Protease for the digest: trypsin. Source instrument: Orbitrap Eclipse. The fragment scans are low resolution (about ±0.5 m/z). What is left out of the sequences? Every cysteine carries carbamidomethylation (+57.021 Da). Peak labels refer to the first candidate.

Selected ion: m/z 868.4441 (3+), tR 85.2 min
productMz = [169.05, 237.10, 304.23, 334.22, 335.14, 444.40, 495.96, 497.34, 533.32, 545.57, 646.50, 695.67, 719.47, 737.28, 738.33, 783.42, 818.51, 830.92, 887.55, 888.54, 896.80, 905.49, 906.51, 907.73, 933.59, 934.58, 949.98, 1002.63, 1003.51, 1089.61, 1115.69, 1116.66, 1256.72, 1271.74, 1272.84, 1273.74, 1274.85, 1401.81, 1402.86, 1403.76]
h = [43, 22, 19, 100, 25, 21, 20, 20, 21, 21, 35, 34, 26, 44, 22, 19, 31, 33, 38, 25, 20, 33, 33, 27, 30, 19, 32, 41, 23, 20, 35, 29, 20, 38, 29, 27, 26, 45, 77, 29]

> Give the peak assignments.
| m/z | ion |
|---|---|
| 304.23 | y2 |
| 444.40 | y7²⁺ |
| 495.96 | b10²⁺ |
| 533.32 | y4 |
| 545.57 | b11²⁺ |
| 646.50 | y5 |
| 695.67 | b15²⁺ |
| 719.47 | b7-H2O |
| 887.55 | y7 |
| 888.54 | y7 iso1 |
| 933.59 | b9 |
| 934.58 | b9 iso1 |
| 1002.63 | y8 |
| 1003.51 | y8 iso1 |
| 1089.61 | b11 |
| 1115.69 | y9 |
| 1116.66 | y9 iso1 |
| 1271.74 | y11 |
| 1272.84 | y11 iso1 |

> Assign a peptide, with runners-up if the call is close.
HGGQQQTPVGVSGVGVIDQILNDER - 99%

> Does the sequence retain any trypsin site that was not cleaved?
There are none.

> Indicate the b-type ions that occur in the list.
b9, b10, b11 and b15.